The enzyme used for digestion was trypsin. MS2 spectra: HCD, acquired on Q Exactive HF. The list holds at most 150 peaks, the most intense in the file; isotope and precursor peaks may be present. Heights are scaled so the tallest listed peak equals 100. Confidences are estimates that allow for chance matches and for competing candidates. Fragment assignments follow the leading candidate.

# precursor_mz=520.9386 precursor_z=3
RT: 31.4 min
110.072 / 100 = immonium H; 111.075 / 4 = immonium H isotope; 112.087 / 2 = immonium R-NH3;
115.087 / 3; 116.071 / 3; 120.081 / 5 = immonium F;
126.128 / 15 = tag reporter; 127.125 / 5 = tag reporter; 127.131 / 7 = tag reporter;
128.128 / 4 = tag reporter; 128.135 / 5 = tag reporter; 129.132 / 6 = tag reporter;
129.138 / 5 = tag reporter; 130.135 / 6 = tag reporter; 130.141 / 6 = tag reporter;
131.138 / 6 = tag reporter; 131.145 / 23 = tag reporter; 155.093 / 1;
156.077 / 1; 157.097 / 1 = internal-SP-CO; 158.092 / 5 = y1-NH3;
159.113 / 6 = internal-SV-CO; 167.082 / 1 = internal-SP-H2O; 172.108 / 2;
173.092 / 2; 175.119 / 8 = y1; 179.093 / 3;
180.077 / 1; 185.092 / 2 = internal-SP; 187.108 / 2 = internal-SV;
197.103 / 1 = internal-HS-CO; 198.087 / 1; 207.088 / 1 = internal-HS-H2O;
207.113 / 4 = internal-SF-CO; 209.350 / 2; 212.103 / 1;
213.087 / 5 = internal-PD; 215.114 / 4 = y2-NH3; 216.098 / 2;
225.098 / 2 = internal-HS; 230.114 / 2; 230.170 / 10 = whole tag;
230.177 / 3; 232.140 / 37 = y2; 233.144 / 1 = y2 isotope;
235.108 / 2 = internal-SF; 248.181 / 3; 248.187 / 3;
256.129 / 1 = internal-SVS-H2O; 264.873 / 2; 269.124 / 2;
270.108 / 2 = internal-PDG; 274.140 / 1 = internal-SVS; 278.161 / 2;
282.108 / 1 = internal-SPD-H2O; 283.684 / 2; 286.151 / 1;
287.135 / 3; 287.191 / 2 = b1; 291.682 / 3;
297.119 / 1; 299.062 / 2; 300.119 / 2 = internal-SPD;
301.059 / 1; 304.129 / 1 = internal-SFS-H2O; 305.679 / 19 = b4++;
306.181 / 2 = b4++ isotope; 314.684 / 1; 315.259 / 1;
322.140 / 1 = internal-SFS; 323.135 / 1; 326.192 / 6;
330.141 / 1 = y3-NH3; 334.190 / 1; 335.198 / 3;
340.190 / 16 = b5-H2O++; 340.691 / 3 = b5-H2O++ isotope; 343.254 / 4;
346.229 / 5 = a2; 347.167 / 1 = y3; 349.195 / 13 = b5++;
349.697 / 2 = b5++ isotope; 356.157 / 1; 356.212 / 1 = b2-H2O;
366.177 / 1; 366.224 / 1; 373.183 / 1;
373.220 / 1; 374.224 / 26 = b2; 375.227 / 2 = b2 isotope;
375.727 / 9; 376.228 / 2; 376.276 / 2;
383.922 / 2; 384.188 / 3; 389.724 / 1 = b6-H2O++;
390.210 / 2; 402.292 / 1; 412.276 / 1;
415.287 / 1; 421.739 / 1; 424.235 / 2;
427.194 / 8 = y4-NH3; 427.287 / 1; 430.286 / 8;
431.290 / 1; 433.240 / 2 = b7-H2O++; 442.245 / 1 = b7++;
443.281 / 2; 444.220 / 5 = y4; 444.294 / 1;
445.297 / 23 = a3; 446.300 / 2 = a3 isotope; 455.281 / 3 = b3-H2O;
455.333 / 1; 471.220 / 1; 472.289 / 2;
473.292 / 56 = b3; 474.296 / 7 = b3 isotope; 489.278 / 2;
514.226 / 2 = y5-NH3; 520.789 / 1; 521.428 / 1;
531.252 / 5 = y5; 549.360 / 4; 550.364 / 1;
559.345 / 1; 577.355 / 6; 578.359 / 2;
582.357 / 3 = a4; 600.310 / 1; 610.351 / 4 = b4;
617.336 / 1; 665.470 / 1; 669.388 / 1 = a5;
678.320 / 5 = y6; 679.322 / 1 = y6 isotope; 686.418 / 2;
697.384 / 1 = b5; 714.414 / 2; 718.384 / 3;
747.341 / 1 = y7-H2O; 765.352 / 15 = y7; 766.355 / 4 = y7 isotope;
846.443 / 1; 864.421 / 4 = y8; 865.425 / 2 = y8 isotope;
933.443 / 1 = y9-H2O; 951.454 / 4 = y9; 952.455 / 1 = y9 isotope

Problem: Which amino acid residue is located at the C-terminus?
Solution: That is arginine (R).

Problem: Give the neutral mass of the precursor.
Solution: Neutral mass: 1559.794 Da; formula: (m/z − 1.00728) × 3.

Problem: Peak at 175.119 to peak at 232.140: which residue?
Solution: Observed 57.021, residue mass 57.021, matched to glycine (G).

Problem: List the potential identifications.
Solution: {"[+229.1629]-GSVHSVSFSPDGR": 0.99}
Apparently also in the isolation window: [+229.1629]-LSFHQTQVSQR, 3+, precursor 520.62. Ions: 390.21 is y3, 430.29 is b2, 489.28 is y4, 577.36 is b3, 617.34 is y5, 714.41 is b4, 718.38 is y6, 846.44 is y7